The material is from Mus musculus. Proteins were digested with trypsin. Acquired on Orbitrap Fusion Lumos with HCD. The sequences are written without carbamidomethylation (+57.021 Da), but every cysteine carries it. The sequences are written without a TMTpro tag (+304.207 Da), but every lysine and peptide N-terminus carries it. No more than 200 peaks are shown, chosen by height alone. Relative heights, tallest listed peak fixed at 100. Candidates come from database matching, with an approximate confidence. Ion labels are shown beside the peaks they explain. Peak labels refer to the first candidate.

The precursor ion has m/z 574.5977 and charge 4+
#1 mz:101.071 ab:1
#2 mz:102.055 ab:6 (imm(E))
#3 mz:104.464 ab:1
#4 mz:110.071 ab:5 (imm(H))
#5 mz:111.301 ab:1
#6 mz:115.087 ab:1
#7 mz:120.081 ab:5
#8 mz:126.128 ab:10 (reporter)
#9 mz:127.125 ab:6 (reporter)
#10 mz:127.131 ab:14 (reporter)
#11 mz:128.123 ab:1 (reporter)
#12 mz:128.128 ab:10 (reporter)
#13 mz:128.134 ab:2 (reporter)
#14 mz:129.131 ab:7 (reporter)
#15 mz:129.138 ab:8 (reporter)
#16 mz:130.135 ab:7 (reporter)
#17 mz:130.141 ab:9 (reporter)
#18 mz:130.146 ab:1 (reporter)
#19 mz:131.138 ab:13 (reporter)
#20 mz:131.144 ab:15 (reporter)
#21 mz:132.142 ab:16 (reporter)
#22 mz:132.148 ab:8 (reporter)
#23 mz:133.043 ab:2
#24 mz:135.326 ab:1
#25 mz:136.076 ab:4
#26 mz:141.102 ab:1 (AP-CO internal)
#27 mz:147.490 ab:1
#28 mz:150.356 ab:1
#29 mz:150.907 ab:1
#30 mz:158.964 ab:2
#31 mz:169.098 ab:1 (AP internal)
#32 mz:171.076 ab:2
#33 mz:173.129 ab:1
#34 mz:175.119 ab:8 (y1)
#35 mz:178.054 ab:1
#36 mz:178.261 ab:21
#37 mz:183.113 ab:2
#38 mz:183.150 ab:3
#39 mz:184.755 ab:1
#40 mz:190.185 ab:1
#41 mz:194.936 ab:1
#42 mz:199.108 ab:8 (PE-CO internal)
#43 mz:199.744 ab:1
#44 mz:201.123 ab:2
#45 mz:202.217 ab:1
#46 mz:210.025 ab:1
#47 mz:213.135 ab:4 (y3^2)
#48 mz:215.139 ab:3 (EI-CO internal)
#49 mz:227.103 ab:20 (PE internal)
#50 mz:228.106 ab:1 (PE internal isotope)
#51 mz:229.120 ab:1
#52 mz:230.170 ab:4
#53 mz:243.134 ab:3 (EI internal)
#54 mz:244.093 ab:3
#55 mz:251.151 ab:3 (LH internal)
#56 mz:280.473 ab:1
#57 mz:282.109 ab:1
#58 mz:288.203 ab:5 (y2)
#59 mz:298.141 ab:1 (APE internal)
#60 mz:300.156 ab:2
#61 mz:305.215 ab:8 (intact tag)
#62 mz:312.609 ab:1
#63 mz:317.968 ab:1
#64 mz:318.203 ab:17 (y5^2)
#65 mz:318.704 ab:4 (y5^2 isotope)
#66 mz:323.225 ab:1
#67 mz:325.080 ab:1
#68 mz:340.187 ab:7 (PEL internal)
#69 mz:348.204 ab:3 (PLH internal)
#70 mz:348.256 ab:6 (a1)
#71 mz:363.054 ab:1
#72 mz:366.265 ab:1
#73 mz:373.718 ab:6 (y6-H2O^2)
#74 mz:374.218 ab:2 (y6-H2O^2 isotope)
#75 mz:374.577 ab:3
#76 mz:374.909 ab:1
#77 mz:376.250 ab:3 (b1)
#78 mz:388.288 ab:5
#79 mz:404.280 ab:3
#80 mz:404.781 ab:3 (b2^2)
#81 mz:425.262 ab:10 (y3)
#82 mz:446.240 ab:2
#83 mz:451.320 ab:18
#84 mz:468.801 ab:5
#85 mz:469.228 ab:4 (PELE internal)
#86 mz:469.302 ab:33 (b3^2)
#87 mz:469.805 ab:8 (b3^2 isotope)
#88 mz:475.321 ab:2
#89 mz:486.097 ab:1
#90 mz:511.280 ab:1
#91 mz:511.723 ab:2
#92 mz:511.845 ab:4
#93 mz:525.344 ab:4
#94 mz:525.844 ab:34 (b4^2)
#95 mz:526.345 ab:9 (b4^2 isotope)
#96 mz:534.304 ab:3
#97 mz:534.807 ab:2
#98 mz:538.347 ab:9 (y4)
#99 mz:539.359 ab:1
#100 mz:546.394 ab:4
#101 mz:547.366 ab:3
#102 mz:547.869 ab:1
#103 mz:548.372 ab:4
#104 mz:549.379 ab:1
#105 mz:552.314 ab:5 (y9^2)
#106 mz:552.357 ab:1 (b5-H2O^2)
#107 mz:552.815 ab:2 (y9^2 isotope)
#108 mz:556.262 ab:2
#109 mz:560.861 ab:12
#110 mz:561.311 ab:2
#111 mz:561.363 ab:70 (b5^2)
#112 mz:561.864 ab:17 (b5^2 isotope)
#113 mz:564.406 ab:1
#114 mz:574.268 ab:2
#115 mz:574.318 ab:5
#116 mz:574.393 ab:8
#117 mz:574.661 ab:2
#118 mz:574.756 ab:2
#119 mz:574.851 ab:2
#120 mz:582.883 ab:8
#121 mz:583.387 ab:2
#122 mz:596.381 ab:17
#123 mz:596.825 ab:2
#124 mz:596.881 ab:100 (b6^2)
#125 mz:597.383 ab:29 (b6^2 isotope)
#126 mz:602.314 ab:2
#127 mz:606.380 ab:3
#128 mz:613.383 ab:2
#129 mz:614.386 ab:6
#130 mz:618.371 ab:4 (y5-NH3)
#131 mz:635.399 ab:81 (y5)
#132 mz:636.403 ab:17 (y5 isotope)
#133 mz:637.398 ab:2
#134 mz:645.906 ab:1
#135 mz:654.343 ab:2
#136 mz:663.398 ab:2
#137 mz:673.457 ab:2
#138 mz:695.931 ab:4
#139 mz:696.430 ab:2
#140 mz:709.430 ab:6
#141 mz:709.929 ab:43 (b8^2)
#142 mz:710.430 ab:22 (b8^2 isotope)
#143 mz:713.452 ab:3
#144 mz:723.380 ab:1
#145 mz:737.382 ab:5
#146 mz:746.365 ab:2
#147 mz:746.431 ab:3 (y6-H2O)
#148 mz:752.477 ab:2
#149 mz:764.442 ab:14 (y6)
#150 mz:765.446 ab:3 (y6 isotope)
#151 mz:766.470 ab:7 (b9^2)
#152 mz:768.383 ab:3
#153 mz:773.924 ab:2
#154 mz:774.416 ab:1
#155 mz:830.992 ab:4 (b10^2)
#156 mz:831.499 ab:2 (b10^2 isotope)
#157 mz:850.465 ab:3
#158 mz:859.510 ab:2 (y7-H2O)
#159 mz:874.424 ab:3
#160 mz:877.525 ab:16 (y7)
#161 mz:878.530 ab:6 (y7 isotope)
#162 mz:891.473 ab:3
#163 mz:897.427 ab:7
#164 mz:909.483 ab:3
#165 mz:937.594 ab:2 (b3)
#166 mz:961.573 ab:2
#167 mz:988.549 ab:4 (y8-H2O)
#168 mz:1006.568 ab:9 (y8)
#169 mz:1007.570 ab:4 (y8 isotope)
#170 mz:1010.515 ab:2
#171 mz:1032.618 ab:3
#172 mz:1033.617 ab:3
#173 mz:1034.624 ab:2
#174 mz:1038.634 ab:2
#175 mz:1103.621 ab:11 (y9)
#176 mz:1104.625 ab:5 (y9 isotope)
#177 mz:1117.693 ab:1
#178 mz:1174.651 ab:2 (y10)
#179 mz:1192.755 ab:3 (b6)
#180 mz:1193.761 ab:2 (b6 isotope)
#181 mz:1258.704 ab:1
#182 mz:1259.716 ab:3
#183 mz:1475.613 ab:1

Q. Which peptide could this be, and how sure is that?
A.
#1 AKEIAAPELEPLHLR, 99%

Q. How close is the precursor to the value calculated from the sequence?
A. Error +0.4 ppm vs. calculated m/z 574.5975.